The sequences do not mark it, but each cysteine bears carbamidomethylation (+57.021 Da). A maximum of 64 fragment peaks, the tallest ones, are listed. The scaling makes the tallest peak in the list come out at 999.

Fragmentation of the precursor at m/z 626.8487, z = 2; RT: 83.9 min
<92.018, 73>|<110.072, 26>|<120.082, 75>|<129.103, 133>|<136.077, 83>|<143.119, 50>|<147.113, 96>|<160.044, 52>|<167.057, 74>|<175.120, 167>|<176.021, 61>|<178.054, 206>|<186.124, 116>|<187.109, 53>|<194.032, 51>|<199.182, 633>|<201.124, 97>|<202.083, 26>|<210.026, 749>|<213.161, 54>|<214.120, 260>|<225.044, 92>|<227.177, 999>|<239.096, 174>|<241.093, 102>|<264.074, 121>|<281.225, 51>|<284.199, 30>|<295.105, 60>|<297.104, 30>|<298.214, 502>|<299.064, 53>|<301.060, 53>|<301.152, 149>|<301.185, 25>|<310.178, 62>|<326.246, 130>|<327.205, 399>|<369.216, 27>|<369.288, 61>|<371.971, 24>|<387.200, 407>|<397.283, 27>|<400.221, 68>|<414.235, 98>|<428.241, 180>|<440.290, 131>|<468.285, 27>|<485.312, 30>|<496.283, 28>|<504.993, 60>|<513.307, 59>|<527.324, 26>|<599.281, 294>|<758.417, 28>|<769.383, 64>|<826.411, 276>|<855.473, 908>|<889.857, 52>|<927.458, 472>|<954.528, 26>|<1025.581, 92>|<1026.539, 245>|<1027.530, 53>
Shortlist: {"LLVTGGLPDPDR": "99%"}
Mods: none | Formula: C55H93N15O18 | Calculated monoisotopic mass: 1251.6823 Da | Mass error: +0.4 ppm | Matched intensity: 35% | Bond coverage: 7 of 11 | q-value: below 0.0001
Fragment ions: 175.12 (y1) | 387.20 (y3) | 599.28 (y5) | 769.38 (y7) | 826.41 (y8) | 927.46 (y9) | 227.18 (b2) | 326.25 (b3) | 199.18 (a2)
Probable co-eluting peptide: LLAVPAGENVLR, 2+, precursor 626.37. Ions: 298.21 (b3) | 397.28 (b4) | 758.42 (y7) | 855.47 (y8) | 1025.58 (y10)

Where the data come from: The peptides come from proteins digested with trypsin. The data come from Q Exactive.